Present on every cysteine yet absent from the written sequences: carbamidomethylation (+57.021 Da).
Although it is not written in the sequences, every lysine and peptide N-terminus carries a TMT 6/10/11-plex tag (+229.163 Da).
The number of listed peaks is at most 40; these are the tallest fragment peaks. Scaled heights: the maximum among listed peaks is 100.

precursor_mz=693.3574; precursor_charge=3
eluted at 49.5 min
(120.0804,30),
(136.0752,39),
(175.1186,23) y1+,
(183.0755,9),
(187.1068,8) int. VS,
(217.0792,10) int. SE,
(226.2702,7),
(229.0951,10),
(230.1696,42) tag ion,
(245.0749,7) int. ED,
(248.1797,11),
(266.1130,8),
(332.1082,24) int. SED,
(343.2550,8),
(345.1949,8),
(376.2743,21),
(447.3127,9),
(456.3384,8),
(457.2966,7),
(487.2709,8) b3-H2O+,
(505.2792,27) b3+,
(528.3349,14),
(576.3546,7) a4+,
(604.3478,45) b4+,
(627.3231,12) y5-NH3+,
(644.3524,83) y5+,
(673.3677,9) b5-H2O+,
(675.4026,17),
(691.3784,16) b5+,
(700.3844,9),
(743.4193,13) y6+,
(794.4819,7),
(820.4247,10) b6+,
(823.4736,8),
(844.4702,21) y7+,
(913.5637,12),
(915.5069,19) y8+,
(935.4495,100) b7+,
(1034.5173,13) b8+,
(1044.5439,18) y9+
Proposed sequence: SSTVSEDVEATVPMLQR (99%)
Molecular formula: C84[13C]4H149N22[15N]O32S; Error: -2.9 ppm; Share of listed intensity explained: 68%; Cleavages seen: 11 of 16; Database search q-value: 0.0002; Species: Homo sapiens; Neutral mass: 2077.050 Da

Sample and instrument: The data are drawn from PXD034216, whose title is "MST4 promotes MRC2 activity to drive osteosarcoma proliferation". Sample origin: Homo sapiens. Experimental condition: strain: SaOS-2; material: osteosarcoma cells; tmt mix: MST4 overexpression and empty vector control, three replicates each. The digesting enzyme was trypsin. Instrument: Orbitrap Fusion (fragmentation by HCD).